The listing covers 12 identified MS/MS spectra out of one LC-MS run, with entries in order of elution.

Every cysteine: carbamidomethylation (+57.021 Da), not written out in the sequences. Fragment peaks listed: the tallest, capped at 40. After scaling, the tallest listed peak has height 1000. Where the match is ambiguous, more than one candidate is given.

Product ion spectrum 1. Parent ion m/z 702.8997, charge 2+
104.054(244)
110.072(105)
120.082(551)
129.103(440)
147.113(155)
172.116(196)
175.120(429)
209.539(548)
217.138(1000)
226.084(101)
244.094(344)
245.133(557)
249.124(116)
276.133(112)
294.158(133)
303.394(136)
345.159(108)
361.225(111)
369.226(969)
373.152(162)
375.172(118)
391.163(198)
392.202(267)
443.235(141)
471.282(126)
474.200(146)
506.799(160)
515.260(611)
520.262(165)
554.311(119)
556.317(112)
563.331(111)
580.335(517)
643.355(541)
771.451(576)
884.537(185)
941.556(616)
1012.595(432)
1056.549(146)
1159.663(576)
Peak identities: 175.12 -> y1 +R; 515.26 -> y4 +PNE; 643.36 -> y5 +K; 771.45 -> y6 +K; 884.54 -> y7 +L; 941.56 -> y8 +G; 471.28 -> y8(2+); 1012.60 -> y9 +A; 506.80 -> y9(2+); 1159.66 -> y10 +F; 580.34 -> y10(2+); 245.13 -> b2 +MI; 392.20 -> b3 +F; 520.26 -> b5 +AG; 217.14 -> a2; 226.08 -> int(NE-18); 244.09 -> int(NE); 276.13 -> int(FAG); 104.05 -> M immonium; 120.08 -> F immonium
Likeliest peptide: MIFAGLKKPNER picked at isotope +1
Reliability: 99%
Measured neutral mass: 1403.785 Da (M+1 peak)

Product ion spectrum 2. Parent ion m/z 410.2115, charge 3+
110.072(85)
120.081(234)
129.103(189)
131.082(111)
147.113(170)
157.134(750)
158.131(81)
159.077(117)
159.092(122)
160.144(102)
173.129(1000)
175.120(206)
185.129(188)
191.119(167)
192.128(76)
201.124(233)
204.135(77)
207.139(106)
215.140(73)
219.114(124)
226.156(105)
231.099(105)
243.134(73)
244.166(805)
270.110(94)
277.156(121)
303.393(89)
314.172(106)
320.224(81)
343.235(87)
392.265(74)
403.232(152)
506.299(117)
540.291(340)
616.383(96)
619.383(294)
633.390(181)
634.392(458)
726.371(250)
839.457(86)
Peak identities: 175.12 -> y1 +R; 403.23 -> y3 +ID; 540.29 -> y4 +H; 726.37 -> y5 +W; 839.46 -> y6 +L; 159.08 -> b2 +TG; 131.08 -> a2; 110.07 -> H immonium; 159.09 -> W immonium
Likeliest peptide: TGTELWHIDR picked at isotope +1
Reliability: 99%
Measured neutral mass: 1227.613 Da (M+1 peak)

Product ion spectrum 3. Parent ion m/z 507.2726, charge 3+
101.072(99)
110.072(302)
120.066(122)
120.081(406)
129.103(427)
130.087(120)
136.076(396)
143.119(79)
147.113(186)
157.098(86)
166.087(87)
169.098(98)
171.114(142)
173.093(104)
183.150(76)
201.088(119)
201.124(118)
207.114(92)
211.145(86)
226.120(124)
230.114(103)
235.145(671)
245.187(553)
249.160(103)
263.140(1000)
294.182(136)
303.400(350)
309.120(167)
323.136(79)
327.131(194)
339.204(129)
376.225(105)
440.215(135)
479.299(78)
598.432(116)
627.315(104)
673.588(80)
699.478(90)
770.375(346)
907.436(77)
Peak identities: 147.11 -> y1 +K; 770.38 -> y6; 907.44 -> y7 +H; 171.11 -> b2 +LG; 129.10 -> y1-18; 130.09 -> y1-17; 339.20 -> b4-18; 143.12 -> a2; 230.11 -> int(SAA); 110.07 -> H immonium; 120.08 -> F immonium; 136.08 -> Y immonium
Likeliest peptide: LGVSAALHPFEYSK picked at isotope +1
Reliability: 85%
Measured neutral mass: 1518.796 Da (M+1 peak)

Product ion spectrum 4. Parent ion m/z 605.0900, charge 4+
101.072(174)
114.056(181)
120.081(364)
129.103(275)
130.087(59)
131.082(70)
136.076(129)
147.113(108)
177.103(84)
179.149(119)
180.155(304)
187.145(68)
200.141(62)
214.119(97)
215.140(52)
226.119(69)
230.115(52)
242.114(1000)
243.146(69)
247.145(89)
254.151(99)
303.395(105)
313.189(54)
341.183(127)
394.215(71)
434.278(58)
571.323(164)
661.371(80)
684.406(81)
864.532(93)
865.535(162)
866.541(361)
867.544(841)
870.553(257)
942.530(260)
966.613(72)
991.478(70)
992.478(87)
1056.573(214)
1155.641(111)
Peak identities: 147.11 -> y1 +K; 942.53 -> y8; 1056.57 -> y9 +N; 1155.64 -> y10 +V; 243.15 -> b2 +NK; 571.32 -> b5 +VTQ; 684.41 -> b6 +L; 129.10 -> y1-18; 130.09 -> y1-17; 226.12 -> b2-17; 101.07 -> Q immonium; 120.08 -> F immonium
Likeliest peptide: NKVTQLTGFGTIVNPNEVEVKK picked at isotope +2
Reliability: 90%
Measured neutral mass: 2416.331 Da (M+2 peak)

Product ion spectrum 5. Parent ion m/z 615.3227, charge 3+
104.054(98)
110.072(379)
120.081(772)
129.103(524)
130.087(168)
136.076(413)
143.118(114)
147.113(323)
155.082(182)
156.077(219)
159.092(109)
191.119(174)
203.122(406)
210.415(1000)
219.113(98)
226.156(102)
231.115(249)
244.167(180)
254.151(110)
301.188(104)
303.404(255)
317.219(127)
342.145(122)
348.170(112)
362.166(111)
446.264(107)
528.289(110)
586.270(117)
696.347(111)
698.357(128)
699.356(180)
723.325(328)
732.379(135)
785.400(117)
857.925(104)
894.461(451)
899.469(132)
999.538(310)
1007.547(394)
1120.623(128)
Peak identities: 147.11 -> y1 +K; 317.22 -> y3 +GI; 446.26 -> y4 +E; 894.46 -> y8; 1007.55 -> y9 +L; 1120.62 -> y10 +L; 857.93 -> y15(2+); 226.16 -> b2 +KP; 586.27 -> b5 +EAC; 723.33 -> b6 +H; 362.17 -> b6(2+); 699.36 -> b12(2+); 129.10 -> y1-18; 130.09 -> y1-17; 110.07 -> H immonium; 136.08 -> Y immonium
Likeliest peptide: KPEACHLLGDYLEGIK picked at isotope +1
Reliability: 99%
Measured neutral mass: 1842.946 Da (M+1 peak)

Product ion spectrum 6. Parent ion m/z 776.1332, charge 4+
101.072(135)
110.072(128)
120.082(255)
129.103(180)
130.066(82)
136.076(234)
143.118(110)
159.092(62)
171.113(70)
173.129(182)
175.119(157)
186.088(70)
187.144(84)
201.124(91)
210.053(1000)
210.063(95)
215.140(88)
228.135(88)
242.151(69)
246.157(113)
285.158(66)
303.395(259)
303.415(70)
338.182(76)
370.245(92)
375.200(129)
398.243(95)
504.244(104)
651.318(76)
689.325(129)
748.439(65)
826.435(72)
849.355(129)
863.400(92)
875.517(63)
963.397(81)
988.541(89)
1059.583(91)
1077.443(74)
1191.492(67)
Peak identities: 175.12 -> y1 +R; 246.16 -> y2 +A; 375.20 -> y3 +E; 504.24 -> y4 +E; 689.33 -> y6 +NA; 849.36 -> y7 +C; 963.40 -> y8 +N; 1077.44 -> y9 +N; 1191.49 -> y10 +N; 863.40 -> y24(3+); 228.14 -> b3 +GAV; 285.16 -> b4 +G; 398.24 -> b5 +L; 101.07 -> a2; 370.25 -> a5
Likeliest peptide: GAVGLLGEPIKDSGIDLSNANNNCNAEEAR picked at isotope +3
Reliability: 90%
Measured neutral mass: 3100.504 Da (M+3 peak)

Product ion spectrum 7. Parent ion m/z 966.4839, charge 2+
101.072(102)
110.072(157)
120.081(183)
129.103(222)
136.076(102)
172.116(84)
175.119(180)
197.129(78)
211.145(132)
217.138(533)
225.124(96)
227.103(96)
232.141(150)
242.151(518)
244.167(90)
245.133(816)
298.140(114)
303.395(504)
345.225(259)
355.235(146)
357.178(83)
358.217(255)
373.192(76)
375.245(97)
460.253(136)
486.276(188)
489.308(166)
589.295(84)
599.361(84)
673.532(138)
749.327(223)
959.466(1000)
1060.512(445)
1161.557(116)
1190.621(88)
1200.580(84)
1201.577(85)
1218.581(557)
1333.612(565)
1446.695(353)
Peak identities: 175.12 -> y1 +R; 232.14 -> y2 +G; 345.23 -> y3 +I; 460.25 -> y4 +D; 589.30 -> y5 +E; 749.33 -> y6 +C; 959.47 -> y8 +PI; 1060.51 -> y9 +T; 1161.56 -> y10 +T; 1218.58 -> y11 +G; 1333.61 -> y12 +D; 1446.70 -> y13 +L; 245.13 -> b2 +ML; 358.22 -> b3 +L; 486.28 -> b4 +Q; 599.36 -> b5 +L; 1200.58 -> y11-18; 217.14 -> a2; 211.15 -> int(PI); 242.15 -> int(LQ); 355.24 -> int(LLQ); 357.18 -> int(QLD); 101.07 -> Q immonium; 1201.58 -> y11-18 13C
Likeliest peptide: MLLQLDGTTPICEDIGR
Reliability: 99%
Measured neutral mass: 1930.953 Da
Peptide ends: one end was not made by the enzyme

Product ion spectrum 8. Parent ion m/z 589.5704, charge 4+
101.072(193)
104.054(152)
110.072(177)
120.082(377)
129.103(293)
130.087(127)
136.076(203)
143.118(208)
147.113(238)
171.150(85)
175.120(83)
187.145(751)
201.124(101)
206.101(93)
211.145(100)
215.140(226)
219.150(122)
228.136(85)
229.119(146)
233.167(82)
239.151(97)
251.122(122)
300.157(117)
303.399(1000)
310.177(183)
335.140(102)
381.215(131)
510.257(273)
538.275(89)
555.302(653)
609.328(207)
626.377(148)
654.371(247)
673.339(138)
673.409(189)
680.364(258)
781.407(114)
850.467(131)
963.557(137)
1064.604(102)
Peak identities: 147.11 -> y1 +K; 310.18 -> y2 +Y; 381.22 -> y3 +A; 510.26 -> y4 +E; 609.33 -> y5 +V; 680.36 -> y6 +A; 850.47 -> y8 +GL; 963.56 -> y9 +I; 1064.60 -> y10 +T; 555.30 -> b5; 654.37 -> b6 +V; 781.41 -> b14(2+); 129.10 -> y1-18; 130.09 -> y1-17; 239.15 -> b2-17; 538.28 -> b5-17; 626.38 -> a6; 187.15 -> int(TI-28); 201.12 -> int(VE-28); 215.14 -> int(TI); 228.14 -> int(VQ); 229.12 -> int(VE); 300.16 -> int(AVE); 101.07 -> Q immonium; 110.07 -> H immonium; 136.08 -> Y immonium
Likeliest peptide: VRQGNVQELEHTIGLAVEAYK picked at isotope +1
Reliability: 99%
Measured neutral mass: 2354.252 Da (M+1 peak)

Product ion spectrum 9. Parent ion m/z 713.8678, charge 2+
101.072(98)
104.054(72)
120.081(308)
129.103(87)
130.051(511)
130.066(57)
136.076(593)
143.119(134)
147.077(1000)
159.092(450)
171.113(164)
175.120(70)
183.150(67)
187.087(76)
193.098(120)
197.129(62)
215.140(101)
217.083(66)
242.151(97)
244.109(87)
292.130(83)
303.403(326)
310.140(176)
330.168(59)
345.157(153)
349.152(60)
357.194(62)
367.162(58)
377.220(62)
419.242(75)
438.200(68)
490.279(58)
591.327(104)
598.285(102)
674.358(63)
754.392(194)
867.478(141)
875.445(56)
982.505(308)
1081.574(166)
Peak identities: 175.12 -> y1 +R; 419.24 -> y3 +PF; 490.28 -> y4 +A; 591.33 -> y5 +T; 754.39 -> y6 +Y; 867.48 -> y7 +L; 982.51 -> y8 +D; 1081.57 -> y9 +V; 345.16 -> b3 +TGW; 120.08 -> F immonium; 136.08 -> Y immonium; 159.09 -> W immonium
Likeliest peptide: TGWVDLYTAPFR picked at isotope +1
Reliability: 99%
Measured neutral mass: 1425.721 Da (M+1 peak)

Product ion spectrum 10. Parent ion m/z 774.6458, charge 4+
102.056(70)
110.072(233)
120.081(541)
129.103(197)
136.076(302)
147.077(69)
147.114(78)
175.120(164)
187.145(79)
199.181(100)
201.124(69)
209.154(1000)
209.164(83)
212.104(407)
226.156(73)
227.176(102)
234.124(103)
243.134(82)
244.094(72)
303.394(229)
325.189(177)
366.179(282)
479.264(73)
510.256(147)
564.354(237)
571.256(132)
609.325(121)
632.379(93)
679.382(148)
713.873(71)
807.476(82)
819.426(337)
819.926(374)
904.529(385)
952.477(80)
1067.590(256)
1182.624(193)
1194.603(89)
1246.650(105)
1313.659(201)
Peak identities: 175.12 -> y1 +R; 564.35 -> y4 +YIL; 679.38 -> y5 +D; 807.48 -> y6 +K; 904.53 -> y7 +P; 1067.59 -> y8 +Y; 1182.62 -> y9 +D; 1313.66 -> y10 +M; 713.87 -> y11(2+) +I; 819.43 -> y13(2+) +PN; 366.18 -> b3 +LDH; 479.26 -> b4 +I; 952.48 -> b8; 1194.60 -> b10 +LE; 201.12 -> a2; 199.18 -> int(IL-28); 212.10 -> int(PN); 226.16 -> int(PK); 227.18 -> int(IL); 243.13 -> int(LE); 244.09 -> int(EN); 325.19 -> int(PNI); 571.26 -> int(PNIMD); 102.06 -> E immonium; 110.07 -> H immonium; 120.08 -> F immonium; 136.08 -> Y immonium; 819.93 -> y13(2+) 13C
Likeliest peptide: LDHIDKETLENFPNIMDYPKDYILR picked at isotope +3
Reliability: 95%
Measured neutral mass: 3094.554 Da (M+3 peak)

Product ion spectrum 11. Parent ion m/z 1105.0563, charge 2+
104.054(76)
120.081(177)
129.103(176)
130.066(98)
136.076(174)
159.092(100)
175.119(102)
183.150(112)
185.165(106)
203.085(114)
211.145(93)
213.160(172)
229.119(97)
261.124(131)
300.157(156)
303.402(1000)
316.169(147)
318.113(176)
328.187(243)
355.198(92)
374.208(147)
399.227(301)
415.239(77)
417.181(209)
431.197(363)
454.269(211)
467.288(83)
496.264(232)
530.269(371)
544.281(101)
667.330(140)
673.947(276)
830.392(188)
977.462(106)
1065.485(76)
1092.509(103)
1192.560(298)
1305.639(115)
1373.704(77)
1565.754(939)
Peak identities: 175.12 -> y1 +R; 496.26 -> y4 +PHS; 667.33 -> y6 +GN; 830.39 -> y7 +Y; 977.46 -> y8 +F; 1192.56 -> y10 +TN; 1305.64 -> y11 +L; 1565.75 -> y13 +PY; 213.16 -> b2 +VL; 328.19 -> b3 +D; 399.23 -> b4 +A; 530.27 -> b5 +M; 185.17 -> a2; 183.15 -> int(LP-28); 203.09 -> int(AM); 211.15 -> int(LP); 229.12 -> int(LD); 261.12 -> int(PY); 300.16 -> int(LDA); 316.17 -> int(AML); 318.11 -> int(DAM); 374.21 -> int(LPY); 431.20 -> int(LDAM); 104.05 -> M immonium; 120.08 -> F immonium; 136.08 -> Y immonium
Likeliest peptide: VLDAMLPYLTNFYGNPHSR picked at isotope +1
Reliability: 99%
Measured neutral mass: 2208.098 Da (M+1 peak)

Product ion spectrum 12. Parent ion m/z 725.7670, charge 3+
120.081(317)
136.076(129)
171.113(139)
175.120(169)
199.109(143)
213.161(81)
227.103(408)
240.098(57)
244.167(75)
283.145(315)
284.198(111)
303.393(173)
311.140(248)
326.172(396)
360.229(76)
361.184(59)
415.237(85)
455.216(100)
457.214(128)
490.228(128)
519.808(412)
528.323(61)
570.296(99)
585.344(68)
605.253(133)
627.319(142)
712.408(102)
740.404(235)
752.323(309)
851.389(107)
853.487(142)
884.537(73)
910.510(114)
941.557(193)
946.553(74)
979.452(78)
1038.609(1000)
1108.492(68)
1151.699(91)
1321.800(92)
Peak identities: 244.17 -> y2 +PK; 884.54 -> y9; 941.56 -> y10 +G; 1038.61 -> y11 +P; 519.81 -> y11(2+); 1151.70 -> y12 +L; 1321.80 -> y14 +GL; 171.11 -> b2 +LG; 284.20 -> b3 +L; 740.40 -> b7; 853.49 -> b8 +L; 910.51 -> b9 +G; 712.41 -> a7; 326.17 -> int(PEV); 415.24 -> int(MLGL); 457.21 -> int(PEVM); 570.30 -> int(PEVML); 627.32 -> int(PEVMLG)
Likeliest peptide: LGLPEVMLGLLPGGGGTVRLPK picked at isotope +1
Reliability: 90%
Measured neutral mass: 2174.279 Da (M+1 peak)

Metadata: The biological material was derived from Drosophila melanogaster. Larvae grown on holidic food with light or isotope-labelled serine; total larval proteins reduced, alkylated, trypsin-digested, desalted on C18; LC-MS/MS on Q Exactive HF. Protein digestion was performed with trypsin. Fragmentation type: HCD.